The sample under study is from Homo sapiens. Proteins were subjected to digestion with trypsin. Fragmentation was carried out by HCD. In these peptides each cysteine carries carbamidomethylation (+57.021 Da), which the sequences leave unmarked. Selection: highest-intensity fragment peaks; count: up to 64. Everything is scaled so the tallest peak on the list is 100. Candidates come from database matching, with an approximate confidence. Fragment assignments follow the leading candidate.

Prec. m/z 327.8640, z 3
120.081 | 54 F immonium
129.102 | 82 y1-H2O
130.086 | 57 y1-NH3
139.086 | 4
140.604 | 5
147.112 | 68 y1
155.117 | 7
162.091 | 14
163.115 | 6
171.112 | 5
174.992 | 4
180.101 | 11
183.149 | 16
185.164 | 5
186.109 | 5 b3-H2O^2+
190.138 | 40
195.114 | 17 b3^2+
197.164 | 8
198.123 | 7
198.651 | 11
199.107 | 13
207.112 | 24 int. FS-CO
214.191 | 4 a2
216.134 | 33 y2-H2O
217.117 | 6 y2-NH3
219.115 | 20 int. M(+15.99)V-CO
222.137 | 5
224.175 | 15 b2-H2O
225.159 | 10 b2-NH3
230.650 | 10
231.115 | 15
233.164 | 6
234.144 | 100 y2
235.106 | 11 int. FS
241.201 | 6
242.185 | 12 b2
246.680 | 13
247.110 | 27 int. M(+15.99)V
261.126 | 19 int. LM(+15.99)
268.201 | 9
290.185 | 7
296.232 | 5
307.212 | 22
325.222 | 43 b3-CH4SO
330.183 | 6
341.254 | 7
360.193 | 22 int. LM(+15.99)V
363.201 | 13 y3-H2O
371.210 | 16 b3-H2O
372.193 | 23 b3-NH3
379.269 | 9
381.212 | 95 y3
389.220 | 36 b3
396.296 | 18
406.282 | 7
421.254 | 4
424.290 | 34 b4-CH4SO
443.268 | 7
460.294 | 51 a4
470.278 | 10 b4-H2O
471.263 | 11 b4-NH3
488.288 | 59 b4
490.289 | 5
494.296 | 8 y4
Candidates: {"KLM(+15.99)VIFSK": 0.99}
Modifications: oxidation on M3 | Explained intensity: 76% | From protein: 45 kDa calcium-binding protein (SDF4, Q9BRK5) | Position in protein: 102-109 | Observed mass: 980.570 Da